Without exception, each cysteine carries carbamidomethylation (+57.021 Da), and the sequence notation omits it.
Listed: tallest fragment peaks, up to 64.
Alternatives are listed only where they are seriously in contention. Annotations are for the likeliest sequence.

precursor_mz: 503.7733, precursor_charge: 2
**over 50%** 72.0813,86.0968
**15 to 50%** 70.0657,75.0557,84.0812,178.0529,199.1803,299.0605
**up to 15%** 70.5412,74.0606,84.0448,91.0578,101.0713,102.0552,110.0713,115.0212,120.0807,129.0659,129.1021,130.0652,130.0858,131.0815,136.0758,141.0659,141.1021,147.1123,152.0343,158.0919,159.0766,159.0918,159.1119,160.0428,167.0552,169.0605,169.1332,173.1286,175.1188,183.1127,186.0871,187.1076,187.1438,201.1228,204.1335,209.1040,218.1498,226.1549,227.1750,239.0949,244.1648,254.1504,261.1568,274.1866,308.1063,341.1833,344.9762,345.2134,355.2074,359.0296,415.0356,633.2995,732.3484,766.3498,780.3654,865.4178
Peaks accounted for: 147.1123 = y1, 244.1648 = y2, 345.2134 = y3, 633.2995 = y5, 780.3654 = y6, 227.1750 = b2, 129.1021 = y1-18, 130.0858 = y1-17, 226.1549 = y2-18, 199.1803 = a2, 70.0657 = P immonium, 74.0606 = T immonium, 84.0448 = Q-17 immonium, 84.0812 = K-17 immonium, 86.0968 = L/I immonium, 101.0713 = Q immonium, 120.0807 = F immonium
Peptide candidates:
1. ILFCQTPK (moderate, 65%)
2. something unlisted (very weak, 35%)

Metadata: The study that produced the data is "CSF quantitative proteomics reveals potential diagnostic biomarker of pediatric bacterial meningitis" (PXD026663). In terms of species, the sample is from Homo sapiens. The sample: material: cerebrospinal fluid. The peptides result from digestion with trypsin. Recorded on Q Exactive. Processing: isotope clusters collapsed and converted to charge 1; other peaks left as measured.